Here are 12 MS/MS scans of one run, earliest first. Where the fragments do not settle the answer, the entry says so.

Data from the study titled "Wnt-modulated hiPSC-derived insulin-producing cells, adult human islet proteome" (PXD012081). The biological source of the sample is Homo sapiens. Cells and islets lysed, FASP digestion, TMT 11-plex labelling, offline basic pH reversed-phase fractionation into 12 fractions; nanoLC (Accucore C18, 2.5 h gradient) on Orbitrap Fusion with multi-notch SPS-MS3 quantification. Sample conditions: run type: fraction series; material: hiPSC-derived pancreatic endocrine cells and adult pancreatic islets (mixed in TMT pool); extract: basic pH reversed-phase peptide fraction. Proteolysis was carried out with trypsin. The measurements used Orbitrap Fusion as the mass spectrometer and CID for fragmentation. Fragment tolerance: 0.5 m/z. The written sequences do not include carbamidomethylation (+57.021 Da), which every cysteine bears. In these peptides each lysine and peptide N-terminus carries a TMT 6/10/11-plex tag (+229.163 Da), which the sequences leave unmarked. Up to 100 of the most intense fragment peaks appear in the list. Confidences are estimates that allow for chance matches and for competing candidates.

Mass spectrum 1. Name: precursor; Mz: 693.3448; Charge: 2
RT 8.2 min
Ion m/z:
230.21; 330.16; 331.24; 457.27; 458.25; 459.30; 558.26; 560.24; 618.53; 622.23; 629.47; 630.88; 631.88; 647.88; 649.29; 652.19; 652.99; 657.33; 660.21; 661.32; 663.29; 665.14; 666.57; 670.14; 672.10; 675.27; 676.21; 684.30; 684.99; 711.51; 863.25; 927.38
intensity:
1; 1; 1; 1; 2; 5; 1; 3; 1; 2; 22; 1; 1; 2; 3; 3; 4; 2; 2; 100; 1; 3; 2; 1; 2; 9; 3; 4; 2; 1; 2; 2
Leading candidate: NDM[+15.9949]EQM[+15.9949]K, probability 90%
Elemental formula: C50[13C]8H98N12[15N]2O20S2
Calculated mass: 1384.6732 Da
Matched intensity: 6%
Bonds covered: 1 of 6
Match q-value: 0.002
Source protein: RNA-binding protein 10 (RBM10, P98175)
Protein's organism: Homo sapiens
Peaks accounted for: y5 927.38, b2 459.30, precursor-H2O++ 684.30

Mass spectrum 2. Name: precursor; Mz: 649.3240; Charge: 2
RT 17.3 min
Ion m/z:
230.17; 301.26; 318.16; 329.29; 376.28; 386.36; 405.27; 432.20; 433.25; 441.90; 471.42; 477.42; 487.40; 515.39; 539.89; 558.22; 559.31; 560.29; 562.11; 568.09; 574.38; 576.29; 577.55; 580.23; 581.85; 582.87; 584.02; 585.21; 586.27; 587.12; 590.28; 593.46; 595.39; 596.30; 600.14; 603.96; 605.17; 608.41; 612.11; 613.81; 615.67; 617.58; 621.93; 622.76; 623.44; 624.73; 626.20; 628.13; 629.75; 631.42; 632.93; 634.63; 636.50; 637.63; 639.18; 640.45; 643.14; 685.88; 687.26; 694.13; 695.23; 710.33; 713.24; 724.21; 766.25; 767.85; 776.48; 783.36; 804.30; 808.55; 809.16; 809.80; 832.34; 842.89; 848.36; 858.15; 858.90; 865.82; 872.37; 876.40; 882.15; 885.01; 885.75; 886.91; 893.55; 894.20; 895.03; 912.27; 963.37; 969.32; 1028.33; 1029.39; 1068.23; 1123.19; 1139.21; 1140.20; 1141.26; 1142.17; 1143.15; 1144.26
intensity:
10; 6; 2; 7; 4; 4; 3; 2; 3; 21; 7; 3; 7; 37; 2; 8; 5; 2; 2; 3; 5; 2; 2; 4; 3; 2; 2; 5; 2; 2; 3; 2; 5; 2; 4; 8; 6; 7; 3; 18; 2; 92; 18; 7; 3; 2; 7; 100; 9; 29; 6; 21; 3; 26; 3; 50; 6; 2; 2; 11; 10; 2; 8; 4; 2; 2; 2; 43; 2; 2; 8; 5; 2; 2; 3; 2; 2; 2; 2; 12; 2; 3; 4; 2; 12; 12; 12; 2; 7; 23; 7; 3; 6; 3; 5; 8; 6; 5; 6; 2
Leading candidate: VGEPTYSCR, probability 99%
Elemental formula: C52[13C]4H89N14[15N]O18S
Calculated mass: 1296.6335 Da
Matched intensity: 25%
Bonds covered: 5 of 8
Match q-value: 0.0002
Source protein: E3 ubiquitin-protein ligase UBR2 (UBR2, Q8IWV8)
Protein's organism: Homo sapiens
Peaks accounted for: y4 585.21, y6 783.36, y8 969.32, b1 329.29, b3 515.39, b5 713.24, b6 876.40, b7 963.37, y2-NH3 318.16, y6-NH3 766.25, y7-H2O 894.20, a1 301.26, precursor-H2O++ 640.45, y4 isotope 586.27

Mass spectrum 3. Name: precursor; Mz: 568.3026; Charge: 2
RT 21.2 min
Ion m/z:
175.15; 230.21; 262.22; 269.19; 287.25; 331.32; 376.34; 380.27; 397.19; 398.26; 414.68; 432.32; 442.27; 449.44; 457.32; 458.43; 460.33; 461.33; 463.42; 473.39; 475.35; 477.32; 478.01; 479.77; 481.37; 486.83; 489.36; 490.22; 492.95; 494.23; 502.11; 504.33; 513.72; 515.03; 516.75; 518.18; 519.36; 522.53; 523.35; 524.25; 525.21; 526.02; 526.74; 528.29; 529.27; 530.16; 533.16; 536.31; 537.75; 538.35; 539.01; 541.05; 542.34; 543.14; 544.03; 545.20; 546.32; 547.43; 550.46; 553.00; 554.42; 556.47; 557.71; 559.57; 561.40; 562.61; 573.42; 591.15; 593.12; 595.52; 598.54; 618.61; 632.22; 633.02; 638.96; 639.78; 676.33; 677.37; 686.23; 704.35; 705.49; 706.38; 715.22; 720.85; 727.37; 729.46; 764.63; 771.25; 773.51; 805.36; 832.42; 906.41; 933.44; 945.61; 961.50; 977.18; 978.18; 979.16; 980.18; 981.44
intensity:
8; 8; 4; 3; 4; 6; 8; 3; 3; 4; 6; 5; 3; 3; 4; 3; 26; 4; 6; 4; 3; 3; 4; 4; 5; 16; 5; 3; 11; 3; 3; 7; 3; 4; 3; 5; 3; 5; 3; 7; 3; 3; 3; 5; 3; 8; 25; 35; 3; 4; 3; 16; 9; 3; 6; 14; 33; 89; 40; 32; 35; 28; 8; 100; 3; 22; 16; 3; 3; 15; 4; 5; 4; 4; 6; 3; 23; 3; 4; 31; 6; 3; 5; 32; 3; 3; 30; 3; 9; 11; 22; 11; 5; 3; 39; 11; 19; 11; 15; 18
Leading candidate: TELMQER, probability 95%
Elemental formula: C44[13C]4H83N12[15N]O16S
Calculated mass: 1134.5906 Da
Matched intensity: 27%
Bonds covered: 6 of 6
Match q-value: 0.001
Source protein: Cingulin (CGN, Q9P2M7)
Protein's organism: Homo sapiens
Peaks accounted for: y1 175.15, y5 676.33, y6 805.36, b2 460.33, b3 573.42, b4 704.35, b5 832.42, b6 961.50, b2-H2O 442.27, y4-H2O or a3 545.20, precursor-H2O++ 559.57, b2 isotope 461.33, y5 isotope 677.37, b4 isotope 705.49

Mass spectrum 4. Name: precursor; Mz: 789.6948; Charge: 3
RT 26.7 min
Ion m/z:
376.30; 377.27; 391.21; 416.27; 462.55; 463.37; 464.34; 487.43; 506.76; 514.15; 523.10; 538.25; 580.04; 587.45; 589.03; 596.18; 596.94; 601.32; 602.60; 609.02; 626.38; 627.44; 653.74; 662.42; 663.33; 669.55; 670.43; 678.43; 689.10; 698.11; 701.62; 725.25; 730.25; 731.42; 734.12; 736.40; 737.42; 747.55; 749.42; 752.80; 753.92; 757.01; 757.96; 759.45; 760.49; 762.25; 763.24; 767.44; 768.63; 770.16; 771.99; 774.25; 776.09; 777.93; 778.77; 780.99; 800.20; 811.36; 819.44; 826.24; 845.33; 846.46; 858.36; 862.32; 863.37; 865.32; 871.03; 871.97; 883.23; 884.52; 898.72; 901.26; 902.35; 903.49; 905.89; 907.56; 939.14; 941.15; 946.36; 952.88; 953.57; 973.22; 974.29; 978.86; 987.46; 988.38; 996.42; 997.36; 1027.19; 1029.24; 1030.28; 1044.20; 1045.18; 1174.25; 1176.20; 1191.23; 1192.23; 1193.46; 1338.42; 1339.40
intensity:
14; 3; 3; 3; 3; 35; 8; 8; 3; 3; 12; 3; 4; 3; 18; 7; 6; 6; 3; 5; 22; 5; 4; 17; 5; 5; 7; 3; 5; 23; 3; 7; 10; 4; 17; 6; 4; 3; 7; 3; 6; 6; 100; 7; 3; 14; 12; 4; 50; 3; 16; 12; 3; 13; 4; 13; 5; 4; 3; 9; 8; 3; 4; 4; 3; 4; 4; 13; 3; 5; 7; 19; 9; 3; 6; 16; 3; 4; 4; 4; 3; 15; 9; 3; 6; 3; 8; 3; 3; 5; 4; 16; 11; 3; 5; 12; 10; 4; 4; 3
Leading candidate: SGLNEDQAM[+15.9949]M[+15.9949]QDCYSK, probability 99%
Elemental formula: C90[13C]8H157N23[15N]2O36S3
Calculated mass: 2366.0594 Da
Matched intensity: 38%
Bonds covered: 11 of 15
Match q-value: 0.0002
Source protein: Serine/threonine-protein kinase SMG1 (SMG1, Q96Q15)
Protein's organism: Homo sapiens
Peaks accounted for: y1 376.30, y2 463.37, y3 626.38, y5 901.26, y6 1029.24, y8++ 662.42, y9++ 698.11, y10++ 762.25, b4 601.32, b5 730.25, b6 845.33, b7 973.22, b8 1044.20, b8++ 523.10, b9 1191.23, b10 1338.42, b11++ 734.12, b15++ 996.42, y1 isotope 377.27, y2 isotope 464.34, y3 isotope 627.44, b5 isotope 731.42, b6 isotope 846.46, y5 isotope 902.35, b7 isotope 974.29, y6 isotope 1030.28, b8 isotope 1045.18, b9 isotope 1192.23, b10 isotope 1339.40

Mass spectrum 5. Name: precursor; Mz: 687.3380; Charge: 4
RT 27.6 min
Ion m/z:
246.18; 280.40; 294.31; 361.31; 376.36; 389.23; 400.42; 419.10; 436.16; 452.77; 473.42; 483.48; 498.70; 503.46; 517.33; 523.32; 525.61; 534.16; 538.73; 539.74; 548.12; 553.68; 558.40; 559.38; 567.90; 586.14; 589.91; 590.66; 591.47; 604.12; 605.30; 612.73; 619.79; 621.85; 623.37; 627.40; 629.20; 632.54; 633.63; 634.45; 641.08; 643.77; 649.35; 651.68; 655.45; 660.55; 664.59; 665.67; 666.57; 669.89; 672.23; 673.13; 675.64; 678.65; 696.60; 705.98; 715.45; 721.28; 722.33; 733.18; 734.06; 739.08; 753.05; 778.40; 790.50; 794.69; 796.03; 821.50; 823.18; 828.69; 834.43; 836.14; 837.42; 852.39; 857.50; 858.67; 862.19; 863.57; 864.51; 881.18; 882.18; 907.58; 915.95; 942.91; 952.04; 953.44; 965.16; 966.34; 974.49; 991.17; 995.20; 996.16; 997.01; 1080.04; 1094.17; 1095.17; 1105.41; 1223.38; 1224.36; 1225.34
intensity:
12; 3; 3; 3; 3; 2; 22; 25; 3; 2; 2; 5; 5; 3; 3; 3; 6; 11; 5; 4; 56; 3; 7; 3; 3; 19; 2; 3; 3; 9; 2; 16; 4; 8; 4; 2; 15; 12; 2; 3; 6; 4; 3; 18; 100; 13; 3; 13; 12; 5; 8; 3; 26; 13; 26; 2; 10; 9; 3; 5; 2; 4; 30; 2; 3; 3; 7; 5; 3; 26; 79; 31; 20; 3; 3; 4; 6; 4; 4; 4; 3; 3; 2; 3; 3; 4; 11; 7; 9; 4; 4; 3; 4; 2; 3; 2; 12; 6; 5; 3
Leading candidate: KPDAYTEQLHNEEENEDAR, probability 99%
Elemental formula: C110[13C]8H182N30[15N]2O43
Calculated mass: 2745.3248 Da
Matched intensity: 40%
Bonds covered: 11 of 18
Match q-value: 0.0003
Source protein: Proton-transporting V-type ATPase complex assembly regulator TMEM9 (TMEM9, Q9P0T7)
Protein's organism: Homo sapiens
Peaks accounted for: y2 246.18, y3 361.31, y5 604.12, y9 1105.41, y10++ 621.85, y11++ 678.65, y14++ 857.50, y16++ 974.49, b3++ 400.42, b7++ 632.54, b8++ 696.60, b9++ 753.05, b10+++ 548.12, b12+++ 629.20, b13+++ 672.23, b17+++ 834.43, y10-H2O++ 612.73, b11+++ or y5-H2O 586.14, y6-H2O or b14+++ 715.45, y5 isotope 605.30

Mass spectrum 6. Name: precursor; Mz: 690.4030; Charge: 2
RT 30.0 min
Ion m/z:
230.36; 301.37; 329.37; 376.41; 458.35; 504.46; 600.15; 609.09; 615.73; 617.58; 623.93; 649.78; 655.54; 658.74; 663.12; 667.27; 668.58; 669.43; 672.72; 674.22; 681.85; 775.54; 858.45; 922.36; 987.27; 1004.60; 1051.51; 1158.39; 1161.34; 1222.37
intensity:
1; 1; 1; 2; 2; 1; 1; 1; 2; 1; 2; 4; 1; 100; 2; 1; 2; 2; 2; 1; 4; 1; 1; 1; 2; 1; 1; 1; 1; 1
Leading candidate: VEM[+15.9949]SALQK, probability 90%
Elemental formula: C54[13C]8H108N12[15N]2O18S
Calculated mass: 1378.7896 Da
Matched intensity: 3%
Bonds covered: 2 of 7
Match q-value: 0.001
Source protein: Chromodomain-helicase-DNA-binding protein 2 (CHD2, O14647)
Protein's organism: Homo sapiens
Peaks accounted for: y1 376.41, b2 458.35

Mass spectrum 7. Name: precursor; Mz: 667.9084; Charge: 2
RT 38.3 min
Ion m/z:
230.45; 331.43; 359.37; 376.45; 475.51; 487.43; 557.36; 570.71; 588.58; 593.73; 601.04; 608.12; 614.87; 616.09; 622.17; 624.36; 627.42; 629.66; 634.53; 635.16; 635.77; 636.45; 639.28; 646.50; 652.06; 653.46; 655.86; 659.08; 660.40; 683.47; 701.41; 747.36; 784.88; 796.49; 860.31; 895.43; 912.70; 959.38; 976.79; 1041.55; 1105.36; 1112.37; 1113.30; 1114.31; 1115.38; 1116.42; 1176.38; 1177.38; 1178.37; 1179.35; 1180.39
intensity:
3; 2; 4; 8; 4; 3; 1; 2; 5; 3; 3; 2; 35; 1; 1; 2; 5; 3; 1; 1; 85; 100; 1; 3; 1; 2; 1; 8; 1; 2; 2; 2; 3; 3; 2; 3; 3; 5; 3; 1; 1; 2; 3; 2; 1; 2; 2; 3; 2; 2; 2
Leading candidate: EQM[+15.9949]ILVK, probability 90%
Elemental formula: C54[13C]8H109N11[15N]2O16S
Calculated mass: 1333.8045 Da
Matched intensity: 10%
Bonds covered: 5 of 6
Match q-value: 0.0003
Source protein: Conserved oligomeric Golgi complex subunit 7 (COG7, P83436)
Protein's organism: Homo sapiens
Peaks accounted for: y1 376.45, y2 475.51, y3 588.58, y6 976.79, b2 487.43, y3-H2O 570.71, precursor-H2O++ 659.08

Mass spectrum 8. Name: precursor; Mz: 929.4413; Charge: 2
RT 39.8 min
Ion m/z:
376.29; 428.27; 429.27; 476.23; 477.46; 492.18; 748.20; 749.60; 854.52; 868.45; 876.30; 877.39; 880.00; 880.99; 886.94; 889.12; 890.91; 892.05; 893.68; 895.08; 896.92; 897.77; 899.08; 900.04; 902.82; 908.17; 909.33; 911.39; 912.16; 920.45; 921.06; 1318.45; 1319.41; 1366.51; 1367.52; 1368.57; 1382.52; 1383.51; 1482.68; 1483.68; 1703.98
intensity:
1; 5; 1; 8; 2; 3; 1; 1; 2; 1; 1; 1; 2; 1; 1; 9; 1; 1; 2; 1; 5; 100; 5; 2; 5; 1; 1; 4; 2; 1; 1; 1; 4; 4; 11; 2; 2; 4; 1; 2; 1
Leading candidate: MDPNFM[+15.9949]ENEEK, probability 60%; else M[+15.9949]DPNFMENEEK, probability 30%
Same sequence; the site is what is uncertain.
Source protein: Pre-mRNA-splicing factor CWC22 homolog (CWC22, Q9HCG8)
Protein's organism: Homo sapiens
Peaks accounted for, taking the likeliest candidate: y9 1382.52, b2 476.23

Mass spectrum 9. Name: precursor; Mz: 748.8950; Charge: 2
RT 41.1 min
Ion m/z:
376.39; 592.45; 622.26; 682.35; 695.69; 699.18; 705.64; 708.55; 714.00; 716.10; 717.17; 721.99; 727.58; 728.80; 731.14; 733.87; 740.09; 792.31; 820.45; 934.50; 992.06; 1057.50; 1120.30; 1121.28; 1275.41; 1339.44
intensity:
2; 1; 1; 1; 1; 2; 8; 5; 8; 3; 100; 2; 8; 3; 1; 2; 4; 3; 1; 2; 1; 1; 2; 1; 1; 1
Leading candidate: M[+15.9949]WNDLSEK, probability 90%
Elemental formula: C60[13C]8H107N13[15N]2O20S
Calculated mass: 1495.7747 Da
Matched intensity: 9%
Bonds covered: 1 of 7
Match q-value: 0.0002
Source protein: Nucleolar transcription factor 1 (UBTF, P17480)
Protein's organism: Homo sapiens
Peaks accounted for: y4 705.64, b4 792.31, precursor-H2O++ 740.09

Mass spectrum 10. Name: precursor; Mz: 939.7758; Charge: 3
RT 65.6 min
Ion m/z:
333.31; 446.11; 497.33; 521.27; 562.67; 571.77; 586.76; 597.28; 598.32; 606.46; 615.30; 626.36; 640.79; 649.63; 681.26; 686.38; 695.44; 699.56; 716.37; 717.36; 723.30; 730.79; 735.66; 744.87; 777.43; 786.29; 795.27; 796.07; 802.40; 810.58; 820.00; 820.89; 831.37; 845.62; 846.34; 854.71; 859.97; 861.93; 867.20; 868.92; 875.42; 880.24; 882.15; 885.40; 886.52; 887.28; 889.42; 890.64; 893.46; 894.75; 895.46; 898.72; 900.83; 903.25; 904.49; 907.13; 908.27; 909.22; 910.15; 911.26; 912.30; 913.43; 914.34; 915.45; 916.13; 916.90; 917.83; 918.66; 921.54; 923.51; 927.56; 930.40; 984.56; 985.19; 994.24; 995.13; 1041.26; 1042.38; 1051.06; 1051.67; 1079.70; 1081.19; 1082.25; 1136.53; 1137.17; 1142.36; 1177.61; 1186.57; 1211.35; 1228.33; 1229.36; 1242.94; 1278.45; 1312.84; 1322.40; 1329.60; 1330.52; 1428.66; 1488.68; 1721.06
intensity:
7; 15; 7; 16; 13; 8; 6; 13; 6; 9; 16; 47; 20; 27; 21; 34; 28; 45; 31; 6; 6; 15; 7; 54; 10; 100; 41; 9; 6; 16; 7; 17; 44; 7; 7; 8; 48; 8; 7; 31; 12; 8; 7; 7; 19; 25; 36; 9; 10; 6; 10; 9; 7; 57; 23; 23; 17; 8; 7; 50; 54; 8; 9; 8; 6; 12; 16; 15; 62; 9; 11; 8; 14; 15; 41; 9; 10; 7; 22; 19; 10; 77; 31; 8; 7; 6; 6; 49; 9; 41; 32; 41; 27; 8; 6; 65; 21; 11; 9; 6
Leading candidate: QAHDSGTDTSCVTFSYDGNVLASR, probability 90%
Elemental formula: C114[13C]4H182N33[15N]O44S
Calculated mass: 2816.2874 Da
Matched intensity: 49%
Bonds covered: 17 of 23
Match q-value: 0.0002
Source protein: WD repeat-containing protein 70 (WDR70, Q9NW82)
Protein's organism: Homo sapiens
Peaks accounted for: y4 446.11, y7 716.37, y8 831.37, y9 994.24, y10 1081.19, y11 1228.33, y12 1329.60, y13 1428.66, y23+++ 820.89, b4 681.26, b8 1041.26, b8++ 521.27, b9 1142.36, b9++ 571.77, b10++ 615.30, b11++ 695.44, b12 1488.68, b12++ 744.87, b14++ 868.92, b15++ 912.30, b17++ 1051.67, b18++ 1079.70, b19++ 1137.17, b20++ 1186.57, b21++ 1242.94, b22++ 1278.45, b12-H2O++ 735.66, b14-H2O++ 859.97, b15-H2O++ 903.25, b13++ or y14++ 795.27, b10-H2O or y11-NH3 1211.35, y7 isotope 717.36, y9 isotope 995.13, b8 isotope 1042.38, y10 isotope 1082.25, y12 isotope 1330.52

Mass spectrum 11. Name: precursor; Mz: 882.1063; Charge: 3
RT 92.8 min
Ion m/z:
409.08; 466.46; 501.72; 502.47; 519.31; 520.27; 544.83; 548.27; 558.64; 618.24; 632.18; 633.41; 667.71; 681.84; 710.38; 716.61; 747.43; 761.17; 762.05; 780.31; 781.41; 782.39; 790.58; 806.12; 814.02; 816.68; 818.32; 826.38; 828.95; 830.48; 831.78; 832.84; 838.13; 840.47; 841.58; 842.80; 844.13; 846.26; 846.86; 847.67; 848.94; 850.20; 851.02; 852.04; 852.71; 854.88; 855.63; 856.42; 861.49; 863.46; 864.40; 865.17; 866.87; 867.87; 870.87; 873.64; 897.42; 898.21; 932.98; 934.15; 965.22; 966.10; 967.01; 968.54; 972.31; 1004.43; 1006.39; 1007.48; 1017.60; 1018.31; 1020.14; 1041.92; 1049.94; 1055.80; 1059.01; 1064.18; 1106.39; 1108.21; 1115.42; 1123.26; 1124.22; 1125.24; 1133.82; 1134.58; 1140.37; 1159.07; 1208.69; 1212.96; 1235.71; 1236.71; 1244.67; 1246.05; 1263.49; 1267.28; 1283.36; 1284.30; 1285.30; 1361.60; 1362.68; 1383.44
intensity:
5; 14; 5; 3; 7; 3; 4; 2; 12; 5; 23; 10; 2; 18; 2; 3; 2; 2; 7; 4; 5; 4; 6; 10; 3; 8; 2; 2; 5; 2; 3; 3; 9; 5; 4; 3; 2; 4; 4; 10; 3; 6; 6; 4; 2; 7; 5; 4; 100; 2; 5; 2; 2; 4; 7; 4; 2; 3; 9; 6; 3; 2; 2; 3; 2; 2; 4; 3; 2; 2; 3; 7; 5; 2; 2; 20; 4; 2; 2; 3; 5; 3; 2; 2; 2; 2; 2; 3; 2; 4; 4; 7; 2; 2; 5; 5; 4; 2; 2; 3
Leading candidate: KNDDALFVCGTNAFNPSCR, probability 99%
Elemental formula: C107[13C]8H180N30[15N]2O35S2
Calculated mass: 2643.2939 Da
Matched intensity: 17%
Bonds covered: 7 of 18
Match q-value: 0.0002
Source protein: Semaphorin-6A (SEMA6A, Q9H2E6)
Protein's organism: Homo sapiens
Peaks accounted for: y4 519.31, b3 816.68, b4++ 466.46, b6++ 558.64, b7++ 632.18, b8++ 681.84, b13++ 932.98, y4 isotope 520.27

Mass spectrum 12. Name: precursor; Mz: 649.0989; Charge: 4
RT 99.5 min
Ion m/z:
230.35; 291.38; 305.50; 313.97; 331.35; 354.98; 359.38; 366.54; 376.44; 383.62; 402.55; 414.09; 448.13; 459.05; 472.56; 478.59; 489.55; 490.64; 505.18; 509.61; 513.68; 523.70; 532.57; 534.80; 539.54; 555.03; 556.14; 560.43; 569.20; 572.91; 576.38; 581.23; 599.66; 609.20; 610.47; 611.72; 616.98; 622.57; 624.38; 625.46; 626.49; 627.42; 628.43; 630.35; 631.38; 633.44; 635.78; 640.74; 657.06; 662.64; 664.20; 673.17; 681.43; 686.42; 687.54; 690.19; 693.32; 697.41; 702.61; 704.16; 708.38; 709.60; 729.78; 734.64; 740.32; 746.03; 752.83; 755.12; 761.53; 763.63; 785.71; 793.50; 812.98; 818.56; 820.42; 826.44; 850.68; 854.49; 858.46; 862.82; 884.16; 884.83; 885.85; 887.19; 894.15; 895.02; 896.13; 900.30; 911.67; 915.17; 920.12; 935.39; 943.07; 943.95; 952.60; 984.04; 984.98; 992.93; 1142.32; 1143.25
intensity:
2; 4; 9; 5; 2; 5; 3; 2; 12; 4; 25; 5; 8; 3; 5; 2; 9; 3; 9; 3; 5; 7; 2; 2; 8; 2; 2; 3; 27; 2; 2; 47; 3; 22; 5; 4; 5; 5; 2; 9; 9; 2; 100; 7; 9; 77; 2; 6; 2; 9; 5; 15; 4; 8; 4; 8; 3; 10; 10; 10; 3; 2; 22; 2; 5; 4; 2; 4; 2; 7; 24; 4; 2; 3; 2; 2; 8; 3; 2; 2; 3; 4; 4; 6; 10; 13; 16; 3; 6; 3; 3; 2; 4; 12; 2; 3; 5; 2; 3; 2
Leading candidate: ELHVGENQIEM[+15.9949]LEAEHLK, probability 99%
Elemental formula: C107[13C]8H187N27[15N]2O36S
Calculated mass: 2592.3623 Da
Matched intensity: 27%
Bonds covered: 11 of 17
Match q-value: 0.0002
Source protein: Leucine-rich repeat-containing protein 40 (LRRC40, Q9H9A6)
Protein's organism: Homo sapiens
Peaks accounted for: y1 376.44, y2 489.55, y3 626.49, y9++ 673.17, y10++ 729.78, y11++ 793.50, y12++ 850.68, y13++ 915.17, y14++ 943.95, y15+++ 662.64, b3++ 305.50, b7++ 505.18, b8++ 569.20, b9++ 625.46, b14++ 920.12, a3 581.23, y2 isotope 490.64, y3 isotope 627.42